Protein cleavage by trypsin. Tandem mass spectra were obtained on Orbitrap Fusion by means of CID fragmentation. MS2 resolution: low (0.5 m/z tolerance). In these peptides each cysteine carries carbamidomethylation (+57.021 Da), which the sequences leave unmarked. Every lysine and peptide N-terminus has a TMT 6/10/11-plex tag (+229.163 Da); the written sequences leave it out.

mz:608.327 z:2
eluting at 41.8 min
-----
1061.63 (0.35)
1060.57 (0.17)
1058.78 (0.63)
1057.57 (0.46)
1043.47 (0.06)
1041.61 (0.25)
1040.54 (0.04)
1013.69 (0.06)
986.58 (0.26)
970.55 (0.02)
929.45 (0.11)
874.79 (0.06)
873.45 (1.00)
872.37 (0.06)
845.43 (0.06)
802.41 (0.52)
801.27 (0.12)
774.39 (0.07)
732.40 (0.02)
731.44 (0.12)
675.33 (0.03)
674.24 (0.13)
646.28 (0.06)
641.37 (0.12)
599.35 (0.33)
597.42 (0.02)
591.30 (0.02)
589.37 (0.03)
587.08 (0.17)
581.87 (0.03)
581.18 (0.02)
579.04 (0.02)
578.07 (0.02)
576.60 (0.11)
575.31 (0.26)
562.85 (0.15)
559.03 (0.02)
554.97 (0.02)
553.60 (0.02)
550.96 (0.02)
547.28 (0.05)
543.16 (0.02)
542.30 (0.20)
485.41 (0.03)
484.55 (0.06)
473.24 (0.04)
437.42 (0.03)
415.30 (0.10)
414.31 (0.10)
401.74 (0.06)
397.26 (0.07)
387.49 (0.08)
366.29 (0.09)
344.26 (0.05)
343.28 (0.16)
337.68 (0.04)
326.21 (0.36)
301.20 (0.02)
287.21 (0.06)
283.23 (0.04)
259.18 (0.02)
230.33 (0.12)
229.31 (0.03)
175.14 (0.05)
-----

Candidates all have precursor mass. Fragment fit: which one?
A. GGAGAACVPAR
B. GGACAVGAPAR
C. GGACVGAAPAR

(C)
Matched b and y ions per candidate: 14 for A, 16 for B and 18 for C.

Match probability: 0.99
Labelled peaks:
y1	175.14
y3	343.28
y4	414.31
y6	542.30
y7	641.37
y8	801.27
y9	872.37
y10	929.45
b1	287.21
b3	415.30
b4	575.31
b5	674.24
b6	731.44
b7	802.41
b8	873.45
b9	970.55
b10	1041.61
b2-H2O	326.21
a1	259.18
a4	547.28
a7	774.39
a8	845.43
precursor-H2O^2	599.35
y6 13C	543.16
b5 13C	675.33
b6 13C	732.40